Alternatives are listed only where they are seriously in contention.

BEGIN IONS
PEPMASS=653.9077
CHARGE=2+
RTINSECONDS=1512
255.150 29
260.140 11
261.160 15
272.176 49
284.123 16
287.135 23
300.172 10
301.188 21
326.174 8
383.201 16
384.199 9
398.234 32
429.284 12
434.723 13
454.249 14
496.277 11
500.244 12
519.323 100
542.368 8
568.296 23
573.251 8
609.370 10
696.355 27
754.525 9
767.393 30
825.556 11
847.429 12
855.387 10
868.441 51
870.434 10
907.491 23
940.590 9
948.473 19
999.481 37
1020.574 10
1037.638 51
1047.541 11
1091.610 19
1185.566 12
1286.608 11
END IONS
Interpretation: IGVPDAVLLKPGK (confidence 0.99)
Elemental formula: C61H107N15O16 | Calculated mass: 1305.8020 Da | Error: -0.9 ppm | Explained intensity: 30% | Bond coverage: 7 of 12 | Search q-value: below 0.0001 | From protein: Response regulator (MXAN_4232, Q1D4L6) | Location: 220-232 | Protein's organism: Myxococcus xanthus | Order not shown by the fragments: I1-V3, V7-L8, P11-K13
Fragment matches:
m/z 301.188: y3
m/z 429.284: y4
m/z 542.368: y5
m/z 754.525: y7
m/z 825.556: y8
m/z 940.590: y9
m/z 1037.638: y10
m/z 519.323: y10^2+
m/z 284.123: int. PDA
m/z 496.277: int. PDAVL
Looks chimeric with: WLEDEKAPEVQTWMTAQNAHAR, charge 4, m/z 653.56; its peaks: b2 300.172, y5 568.296, y6 696.355, y7 767.393, y8 868.441, y9 999.481, y10 1185.566, y11 1286.608

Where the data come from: Sample: Myxococcus xanthus DK 1622. Sample details: strain: DK1622 background; material: cells. Cleavage enzyme: trypsin. The instrument in this experiment was Orbitrap Exploris 480; ions were fragmented by HCD.